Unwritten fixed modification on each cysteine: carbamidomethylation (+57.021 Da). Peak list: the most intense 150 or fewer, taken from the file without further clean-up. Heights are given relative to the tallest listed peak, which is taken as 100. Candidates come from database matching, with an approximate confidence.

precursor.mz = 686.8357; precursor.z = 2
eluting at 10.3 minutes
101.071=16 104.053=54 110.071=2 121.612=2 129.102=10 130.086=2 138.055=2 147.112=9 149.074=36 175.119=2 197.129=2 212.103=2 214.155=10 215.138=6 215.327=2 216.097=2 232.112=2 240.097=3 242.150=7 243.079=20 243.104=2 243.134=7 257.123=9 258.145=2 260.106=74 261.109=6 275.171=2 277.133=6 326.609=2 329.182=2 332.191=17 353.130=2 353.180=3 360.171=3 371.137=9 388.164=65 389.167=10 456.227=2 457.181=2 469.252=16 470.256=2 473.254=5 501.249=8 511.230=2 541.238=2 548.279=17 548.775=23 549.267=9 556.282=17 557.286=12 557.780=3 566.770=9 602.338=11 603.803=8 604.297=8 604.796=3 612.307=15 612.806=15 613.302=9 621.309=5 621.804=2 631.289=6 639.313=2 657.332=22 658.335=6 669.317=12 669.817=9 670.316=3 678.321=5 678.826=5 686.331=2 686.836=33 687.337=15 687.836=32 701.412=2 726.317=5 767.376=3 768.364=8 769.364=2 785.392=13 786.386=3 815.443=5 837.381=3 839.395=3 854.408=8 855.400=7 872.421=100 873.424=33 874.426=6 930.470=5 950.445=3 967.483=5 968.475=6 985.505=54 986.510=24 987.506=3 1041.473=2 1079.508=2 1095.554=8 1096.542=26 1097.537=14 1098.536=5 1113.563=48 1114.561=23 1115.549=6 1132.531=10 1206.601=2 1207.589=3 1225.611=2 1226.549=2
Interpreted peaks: 147.112: y1 +K, 275.171: y2 +Q, 332.191: y3 +G, 469.252: y4 +H, 556.282: y5 +S, 657.332: y6 +T, 785.392: y7 +Q, 872.421: y8 +S, 985.505: y9 +I, 1113.563: y10 +Q, 621.309: y11++ +Q, 260.106: b2 +MQ, 388.164: b3 +Q, 501.249: b4 +I, 1041.473: b9, 1226.549: b11 +GQ, 129.102: y1-H2O, 130.086: y1-NH3, 258.145: y2-NH3, 639.313: y6-H2O, 767.376: y7-H2O, 768.364: y7-NH3, 854.408: y8-H2O, 855.400: y8-NH3, 968.475: y9-NH3, 1095.554: y10-H2O, 1096.542: y10-NH3, 548.279: y10-H2O++, 548.775: y10-NH3++, 612.307: y11-H2O++, 612.806: y11-NH3++, 243.079: b2-NH3, 371.137: b3-NH3, 541.238: b10-NH3++, 232.112: a2, 360.171: a3, 473.254: a4, 678.321: p-NH3++, 686.836: p++, 214.155: int QI-CO, 216.097: int SQ, 242.150: int QI, 257.123: int QQ, 329.182: int QIS, 101.071: imm. Q, 104.053: imm. M, 110.071: imm. H, 261.109: b2 13C, 389.167: b3 13C, 470.256: y4 13C, 557.286: y5 13C, 613.302: y11-NH3++ 13C, 658.335: y6 13C, 678.826: p-NH3++ 13C, 687.337: p++ 13C, 769.364: y7-NH3 13C, 873.424: y8 13C, 874.426: y8 13C2, 986.510: y9 13C, 987.506: y9 13C2, 1097.537: y10-NH3 13C, 1098.536: y10-NH3 13C2, 1114.561: y10 13C
Suggested sequence: MQQISQTSHGQK, 0.99
Molecular formula: C55H93N19O20S | Calculated mass: 1371.6565 Da | Matched intensity: 79% | Backbone bonds with an ion: 11 of 11 | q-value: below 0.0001 | Protein: Eukaryotic translation initiation factor 3 subunit A (100116055, A0A7M7GFH7) | Position in protein: 640-651 | Precursor neutral mass: 1371.657 Da | Residues whose order the peaks leave open: none

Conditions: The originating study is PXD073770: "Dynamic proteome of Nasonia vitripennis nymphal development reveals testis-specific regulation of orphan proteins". Species of origin: Nasonia vitripennis. The peptides result from digestion with trypsin. The spectra were recorded on Q Exactive HF.